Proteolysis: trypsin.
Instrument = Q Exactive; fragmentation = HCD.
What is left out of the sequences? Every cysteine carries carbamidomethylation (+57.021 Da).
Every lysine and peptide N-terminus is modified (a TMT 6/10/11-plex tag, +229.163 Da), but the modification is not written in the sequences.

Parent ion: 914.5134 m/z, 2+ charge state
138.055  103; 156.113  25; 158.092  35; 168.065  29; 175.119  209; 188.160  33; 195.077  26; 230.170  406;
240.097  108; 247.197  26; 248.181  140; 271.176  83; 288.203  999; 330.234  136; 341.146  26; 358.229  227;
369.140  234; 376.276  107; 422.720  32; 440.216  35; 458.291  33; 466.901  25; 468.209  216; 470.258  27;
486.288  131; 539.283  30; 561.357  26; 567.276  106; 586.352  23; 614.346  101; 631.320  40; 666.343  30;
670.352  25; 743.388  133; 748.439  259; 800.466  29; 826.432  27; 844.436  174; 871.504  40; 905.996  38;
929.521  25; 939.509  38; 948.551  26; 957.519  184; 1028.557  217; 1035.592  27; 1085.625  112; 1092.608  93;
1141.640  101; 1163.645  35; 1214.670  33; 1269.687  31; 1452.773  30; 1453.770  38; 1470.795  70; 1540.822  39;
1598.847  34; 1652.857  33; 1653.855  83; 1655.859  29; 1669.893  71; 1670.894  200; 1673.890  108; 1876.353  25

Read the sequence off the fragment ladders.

The precursor appears at m/z 914.5134 with charge 2+; its neutral mass is 1827.012 Da.

Reading from the C-terminal end, the y series starts at water plus a proton (19.018):
y1 175.119: +156.101 = R
y2 288.203: +113.084 = L/I
y? 800.466: +512.263 = residues not identified by this step
y? 871.504: +71.038 = A
y? 1085.625: +214.121 = a gap, perhaps L/I + T
y? 1214.670: +129.045 = E
y? 1470.795: +256.125 = maybe Q + Q
Subtracting the last y ion from MH+: 357.22 = Q with the terminal +229.16

From a start of one proton (1.007), the b ions read from the N-terminal end:
b1 358.229: +357.222 = Q with the terminal +229.16
b2 486.288: +128.059 = Q
b3 614.346: +128.058 = Q
b4 743.388: +129.042 = E
b5 844.436: +101.048 = T
b6 957.519: +113.083 = L/I
b7 1028.557: +71.038 = A
b8 1141.640: +113.083 = L/I
b? 1540.822: +399.182 = residues not identified by this step
Step from the final b ion to the whole peptide (MH+ - H2O): 269.19 = a gap, perhaps L/I + R

These steps get as far as QQQETLAL[399.182]LR, leaving the gaps open. L is written for L/I.

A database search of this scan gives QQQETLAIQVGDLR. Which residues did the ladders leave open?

Gap 399.182 -> QVGD (399.175)
The whole peptide comes to 1827.005 Da, against 1827.012 measured.

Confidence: secure, 99%
Labelled peaks:
158.092 y1-17
175.119 y1
230.170 whole tag
271.176 y2-17
288.203 y2
330.234 a1
358.229 b1
458.291 a2
486.288 b2
586.352 a3
614.346 b3
670.352 y6-17
743.388 b4
800.466 y7
826.432 b5-18
844.436 b5
871.504 y8
905.996 p-17(2+)
929.521 a6
939.509 b6-18
957.519 b6
1028.557 b7
1085.625 y10
1141.640 b8
1214.670 y11
1452.773 y13-18
1453.770 y13-17
1470.795 y13
1540.822 b12